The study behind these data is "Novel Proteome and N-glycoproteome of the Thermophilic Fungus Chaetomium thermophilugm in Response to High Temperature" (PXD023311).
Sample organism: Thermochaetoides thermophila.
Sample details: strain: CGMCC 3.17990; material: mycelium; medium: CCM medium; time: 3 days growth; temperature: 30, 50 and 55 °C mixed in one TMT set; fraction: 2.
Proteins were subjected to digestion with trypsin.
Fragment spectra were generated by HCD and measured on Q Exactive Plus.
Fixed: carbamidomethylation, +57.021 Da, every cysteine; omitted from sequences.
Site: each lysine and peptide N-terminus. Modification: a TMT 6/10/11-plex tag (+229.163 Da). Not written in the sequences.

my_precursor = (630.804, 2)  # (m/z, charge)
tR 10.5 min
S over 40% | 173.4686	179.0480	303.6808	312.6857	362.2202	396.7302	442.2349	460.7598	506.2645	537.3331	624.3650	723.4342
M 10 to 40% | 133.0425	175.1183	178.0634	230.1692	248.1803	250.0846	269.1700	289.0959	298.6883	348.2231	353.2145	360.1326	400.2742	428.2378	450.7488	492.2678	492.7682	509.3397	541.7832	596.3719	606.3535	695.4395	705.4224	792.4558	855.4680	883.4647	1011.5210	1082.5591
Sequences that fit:
#1 GIHSVCQAC | 0.99
PTMs: only the fixed ones | Calculated monoisotopic mass: 1259.5954 Da | Matched intensity: 74% | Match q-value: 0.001 | From protein: Ribosomal protein S8-like protein (CTHT_0055170, G0SBX8) | Organism: Chaetomium thermophilum | Precursor neutral mass: 1259.593 Da
Fragment assignments: {"y1": 179.0480, "y2": 250.0846, "b2": 400.2742, "b3": 537.3331, "b4": 624.3650, "b4^2+": 312.6857, "b5": 723.4342, "b5^2+": 362.2202, "b6": 883.4647, "b6^2+": 442.2349, "b7": 1011.5210, "b7^2+": 506.2645, "b8": 1082.5591, "b8^2+": 541.7832, "y3-18": 360.1326, "b4-18": 606.3535, "b4-18^2+": 303.6808, "b5-18": 705.4224, "b5-18^2+": 353.2145, "a3": 509.3397, "a4": 596.3719, "a5": 695.4395, "a6": 855.4680, "int CQ": 289.0959, "imm. C(cam)": 133.0425, "cleaved tag": 230.1692}